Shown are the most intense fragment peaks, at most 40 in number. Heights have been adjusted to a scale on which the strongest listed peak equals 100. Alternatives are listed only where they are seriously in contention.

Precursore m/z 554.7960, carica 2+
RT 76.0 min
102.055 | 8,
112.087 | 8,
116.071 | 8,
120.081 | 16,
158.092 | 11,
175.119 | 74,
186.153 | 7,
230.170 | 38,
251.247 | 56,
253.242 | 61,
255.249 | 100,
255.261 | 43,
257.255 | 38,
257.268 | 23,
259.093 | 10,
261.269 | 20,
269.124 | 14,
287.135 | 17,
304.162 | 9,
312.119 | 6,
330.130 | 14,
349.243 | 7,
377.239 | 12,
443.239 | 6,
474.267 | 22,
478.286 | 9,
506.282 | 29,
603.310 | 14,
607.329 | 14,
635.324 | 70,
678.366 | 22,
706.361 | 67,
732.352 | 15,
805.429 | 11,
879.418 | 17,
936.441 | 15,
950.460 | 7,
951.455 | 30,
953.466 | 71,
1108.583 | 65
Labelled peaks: 175.119 is y1 +R, 304.162 is y2 +E, 474.267 is y4 +AV, 603.310 is y5 +E, 732.352 is y6 +E, 377.239 is b1 +(+229.16)-F, 506.282 is b2 +E, 635.324 is b3 +E, 706.361 is b4 +A, 805.429 is b5 +V, 158.092 is y1-NH3, 287.135 is y2-NH3, 349.243 is a1, 478.286 is a2, 607.329 is a3, 678.366 is a4, 1108.583 is prec, 312.119 is int EEA-H2O, 330.130 is int EEA, 102.055 is imm(E), 112.087 is imm(R-NH3), 120.081 is imm(F), 230.170 is intact tag
Proposed sequence: (+229.16)-FEEAVER
Estimated confidence: almost certain, 99%
Runners-up: -
Molecular formula: C46[13C]4H78N11[15N]O16 | Monoisotopic mass: 1107.5763 Da | Precursor error: +1.0 ppm | Explained intensity: 52% | Residues whose order the peaks leave open: none

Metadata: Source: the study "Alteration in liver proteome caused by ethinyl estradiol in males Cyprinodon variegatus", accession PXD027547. Taxonomy: Cyprinodon variegatus. Recorded for this sample: run type: fraction series; material: liver; sex: male; TMT mix: 5 ethinyl estradiol 100 ng/L pools and 5 solvent control (DMSO) pools; time: 7 days exposure. Protease for the digest: trypsin. For these measurements the instrument was LTQ Orbitrap Elite.